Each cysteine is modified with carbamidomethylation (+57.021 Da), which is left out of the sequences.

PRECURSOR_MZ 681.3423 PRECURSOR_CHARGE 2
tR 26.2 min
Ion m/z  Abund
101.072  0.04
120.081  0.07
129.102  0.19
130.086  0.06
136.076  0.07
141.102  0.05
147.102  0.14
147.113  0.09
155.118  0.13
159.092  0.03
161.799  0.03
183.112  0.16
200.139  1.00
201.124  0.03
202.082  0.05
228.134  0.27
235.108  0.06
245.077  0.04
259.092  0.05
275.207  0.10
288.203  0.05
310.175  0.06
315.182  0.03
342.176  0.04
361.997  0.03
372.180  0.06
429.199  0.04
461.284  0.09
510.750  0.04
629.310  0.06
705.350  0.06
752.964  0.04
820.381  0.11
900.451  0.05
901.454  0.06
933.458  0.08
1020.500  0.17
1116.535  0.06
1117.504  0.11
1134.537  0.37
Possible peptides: {"NINSLDDEWKK": 0.90}
Mods: none | Monoisotopic mass: 1360.6623 Da | Error: +5.7 ppm | Explained intensity: 75%
Ion assignments: 200.139 (a2), 1134.537 (y9), 228.134 (b2), 129.102 (y1-H2O), 1020.500 (y8), 183.112 (int SL-H2O), 1117.504 (y9-NH3), 820.381 (y6), 275.207 (y2), 147.113 (y1), 461.284 (y3), 933.458 (y7), 705.350 (y5), 130.086 (y1-NH3), 1116.535 (y9-H2O), 202.082 (int NS), 342.176 (b3), 245.077 (int DE), 510.750 (y8++), 201.124 (int SL), 159.092 (immonium W), 315.182 (int WK)

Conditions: The digest was prepared with trypsin. Which instrument and fragmentation? Q Exactive HF and HCD.